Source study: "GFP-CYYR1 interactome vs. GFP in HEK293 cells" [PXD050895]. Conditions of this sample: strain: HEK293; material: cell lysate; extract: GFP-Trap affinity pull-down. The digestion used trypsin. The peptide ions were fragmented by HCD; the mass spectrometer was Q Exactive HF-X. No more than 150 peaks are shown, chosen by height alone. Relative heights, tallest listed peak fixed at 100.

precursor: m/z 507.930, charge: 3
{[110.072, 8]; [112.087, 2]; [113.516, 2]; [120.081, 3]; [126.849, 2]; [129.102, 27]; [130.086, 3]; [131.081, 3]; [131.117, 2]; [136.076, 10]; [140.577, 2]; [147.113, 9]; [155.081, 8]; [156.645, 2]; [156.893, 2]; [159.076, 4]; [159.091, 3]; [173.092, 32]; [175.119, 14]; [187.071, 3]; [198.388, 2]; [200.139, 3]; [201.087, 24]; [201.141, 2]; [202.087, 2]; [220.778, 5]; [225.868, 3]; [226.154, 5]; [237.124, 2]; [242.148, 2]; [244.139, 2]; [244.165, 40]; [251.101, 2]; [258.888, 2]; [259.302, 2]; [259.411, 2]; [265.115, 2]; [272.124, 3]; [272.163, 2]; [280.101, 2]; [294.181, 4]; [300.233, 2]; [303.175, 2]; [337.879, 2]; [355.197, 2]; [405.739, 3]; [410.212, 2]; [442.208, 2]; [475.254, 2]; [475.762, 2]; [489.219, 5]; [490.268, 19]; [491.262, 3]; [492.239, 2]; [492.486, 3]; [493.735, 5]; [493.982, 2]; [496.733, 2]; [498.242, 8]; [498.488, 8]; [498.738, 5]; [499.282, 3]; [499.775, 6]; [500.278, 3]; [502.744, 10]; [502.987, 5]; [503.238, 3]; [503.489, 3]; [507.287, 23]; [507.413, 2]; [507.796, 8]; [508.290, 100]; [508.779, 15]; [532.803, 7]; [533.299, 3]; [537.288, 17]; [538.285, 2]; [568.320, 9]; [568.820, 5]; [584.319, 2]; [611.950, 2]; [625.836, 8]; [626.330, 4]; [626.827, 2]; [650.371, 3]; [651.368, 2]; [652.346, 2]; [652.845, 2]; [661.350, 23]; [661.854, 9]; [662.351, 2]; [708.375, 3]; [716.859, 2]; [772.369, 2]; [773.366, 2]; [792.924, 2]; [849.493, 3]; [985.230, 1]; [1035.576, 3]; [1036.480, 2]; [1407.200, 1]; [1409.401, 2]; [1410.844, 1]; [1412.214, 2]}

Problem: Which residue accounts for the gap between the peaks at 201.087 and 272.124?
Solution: That is a gap of 71.037, so it matches alanine (A) (residue mass 71.037).

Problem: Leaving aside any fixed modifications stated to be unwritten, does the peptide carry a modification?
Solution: No modification to report.

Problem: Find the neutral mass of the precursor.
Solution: A neutral mass of 1520.768 Da follows from (m/z − 1.00728) × 3.

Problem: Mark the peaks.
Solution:
- 175.12: y1
- 303.18: y2
- 537.29: y4
- 650.37: y5
- 532.80: y10^2
- 568.32: y11^2
- 625.84: y12^2
- 661.35: y13^2
- 201.09: b2
- 272.12: b3
- 652.35: y13-H2O^2
- 716.86: y14-H2O^2
- 173.09: a2
- 110.07: Imm-H
- 112.09: Imm-R-NH3
- 568.82: y11^2 13C
- 652.85: y13-H2O^2 13C
- 661.85: y13^2 13C
- 662.35: y13^2 13C2

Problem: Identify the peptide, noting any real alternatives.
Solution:
  AEADAGGTAKLPHQR - 0.99

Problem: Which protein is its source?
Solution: Inositol-tetrakisphosphate 1-kinase (ITPK1, Q13572), residues 374 to 388.

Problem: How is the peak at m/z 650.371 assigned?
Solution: The peak at m/z 650.371 is assigned to y5, which represents the last 5 residues (LPHQR), charge 1+.